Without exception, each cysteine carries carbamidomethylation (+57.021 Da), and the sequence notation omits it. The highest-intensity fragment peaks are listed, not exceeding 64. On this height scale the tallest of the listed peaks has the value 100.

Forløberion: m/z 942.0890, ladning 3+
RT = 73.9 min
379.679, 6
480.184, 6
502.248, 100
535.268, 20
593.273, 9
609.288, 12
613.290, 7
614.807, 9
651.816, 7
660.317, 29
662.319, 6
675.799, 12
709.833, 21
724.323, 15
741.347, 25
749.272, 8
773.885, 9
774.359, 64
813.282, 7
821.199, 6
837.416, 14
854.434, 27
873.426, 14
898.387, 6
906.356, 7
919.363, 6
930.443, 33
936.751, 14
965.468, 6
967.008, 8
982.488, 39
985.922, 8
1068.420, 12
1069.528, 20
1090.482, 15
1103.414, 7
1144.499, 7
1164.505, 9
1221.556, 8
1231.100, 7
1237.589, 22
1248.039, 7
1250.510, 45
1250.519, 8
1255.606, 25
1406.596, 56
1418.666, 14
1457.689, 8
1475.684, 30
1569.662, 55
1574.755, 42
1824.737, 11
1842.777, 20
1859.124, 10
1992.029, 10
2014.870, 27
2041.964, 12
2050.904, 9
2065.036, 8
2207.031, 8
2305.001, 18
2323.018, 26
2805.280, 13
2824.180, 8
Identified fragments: y4 at 502.248; y7 at 774.359; y13 at 1406.596; y14 at 1569.662; y11 at 1250.510; b14 at 1574.755; b9 at 982.488; y9 at 930.443; b13 at 1475.684; y6 at 660.317; b8 at 854.434; b21 at 2323.018; b11 at 1255.606; b7 at 741.347; b11-H2O at 1237.589; b10 at 1069.528; y16 at 1842.777; b21-H2O at 2305.001; y10 at 1090.482; b7-NH3 at 724.323; b12 at 1418.666; b8-NH3 at 837.416; y8 at 873.426; b18 at 2050.904; y17(2+) at 985.922; b13-H2O at 1457.689; b6 at 613.290; b9-NH3 at 965.468
Interpretation: QADAINQLQSWYGVCCGVNGTPEEK
Estimated confidence: very strong
Theoretical neutral mass: 2823.2592 Da
Cleavages seen: 15 of 24
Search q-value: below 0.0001
Order not shown by the fragments: Q1-N6, G20-T21, P22-K25

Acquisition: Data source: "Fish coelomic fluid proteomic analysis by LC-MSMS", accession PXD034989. Cleavage enzyme: trypsin. Instrument = timsTOF Pro.